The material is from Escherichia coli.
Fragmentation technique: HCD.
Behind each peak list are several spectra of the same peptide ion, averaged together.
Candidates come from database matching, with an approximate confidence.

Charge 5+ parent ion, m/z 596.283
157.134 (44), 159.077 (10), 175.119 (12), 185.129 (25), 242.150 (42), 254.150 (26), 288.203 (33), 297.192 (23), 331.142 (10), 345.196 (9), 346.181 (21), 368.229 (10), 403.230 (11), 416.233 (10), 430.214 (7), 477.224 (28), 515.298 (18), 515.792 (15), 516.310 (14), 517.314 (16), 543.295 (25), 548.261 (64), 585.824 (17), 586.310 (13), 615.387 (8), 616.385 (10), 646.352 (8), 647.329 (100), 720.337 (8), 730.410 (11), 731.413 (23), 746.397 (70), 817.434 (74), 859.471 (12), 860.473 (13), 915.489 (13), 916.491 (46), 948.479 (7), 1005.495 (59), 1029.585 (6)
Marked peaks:
157.134	int. AL-CO
175.119	y1
185.129	int. AL
242.150	int. ALG
346.181	y4
477.224	y5
548.261	y6
647.329	y7
746.397	y8
817.434	y9
948.479	y10
1005.495	y11
Assignment: AVYADTEGFVSEM[Oxidation]DTRALGMAVVAMGGGR [fairly confident, 90%]
Modifications: oxidation on M13
Molecular formula: C125H201N35O43S3
Calculated mass: 2976.3780 Da
Protein: Thymidine phosphorylase (deoA, P07650)
Residues whose order the peaks leave open: A1-L18